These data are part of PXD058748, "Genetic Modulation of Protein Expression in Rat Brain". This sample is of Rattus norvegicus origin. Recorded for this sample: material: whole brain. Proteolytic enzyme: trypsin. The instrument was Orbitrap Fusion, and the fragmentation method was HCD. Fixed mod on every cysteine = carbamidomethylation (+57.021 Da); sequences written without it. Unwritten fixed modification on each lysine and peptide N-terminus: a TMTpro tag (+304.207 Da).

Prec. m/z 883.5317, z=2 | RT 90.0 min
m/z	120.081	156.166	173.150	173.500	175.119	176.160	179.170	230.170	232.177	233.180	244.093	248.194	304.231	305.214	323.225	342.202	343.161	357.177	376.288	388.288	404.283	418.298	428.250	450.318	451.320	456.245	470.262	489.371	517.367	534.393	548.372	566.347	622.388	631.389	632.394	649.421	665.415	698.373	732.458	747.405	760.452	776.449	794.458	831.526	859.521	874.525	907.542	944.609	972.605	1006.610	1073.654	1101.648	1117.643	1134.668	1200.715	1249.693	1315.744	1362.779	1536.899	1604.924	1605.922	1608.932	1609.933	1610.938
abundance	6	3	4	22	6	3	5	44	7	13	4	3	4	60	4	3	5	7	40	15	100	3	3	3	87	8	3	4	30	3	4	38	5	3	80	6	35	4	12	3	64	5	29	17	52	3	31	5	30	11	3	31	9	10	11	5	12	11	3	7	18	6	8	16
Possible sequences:
#1 VLDQVLEVDK (0.99)
Mods: only the fixed ones | Elemental formula: C67[13C]14H138N14[15N]4O24 | Calculated mass: 1765.0482 Da | Precursor mass error: +0.3 ppm | Intensity explained: 79% | Cleavages seen: 9 of 9 | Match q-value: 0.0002 | Measured neutral mass: 1765.049 Da | Stretches of unproven order: none
Identified fragments: 451.320: y1; 566.347: y2; 665.415: y3; 794.458: y4; 907.542: y5; 1006.610: y6; 1134.668: y7; 1249.693: y8; 1362.779: y9; 404.283: b1; 517.367: b2; 632.394: b3; 760.452: b4; 859.521: b5; 972.605: b6; 1101.648: b7; 1200.715: b8; 1315.744: b9; 776.449: y4-H2O; 1117.643: y7-NH3; 376.288: a1; 489.371: a2; 732.458: a4; 831.526: a5; 944.609: a6; 1073.654: a7; 874.525: precursor-H2O^2+; 244.093: DQ internal; 342.202: VLE internal; 343.161: DQV internal; 357.177: LDQ internal; 456.245: LDQV internal; 470.262: QVLE internal; 305.214: whole tag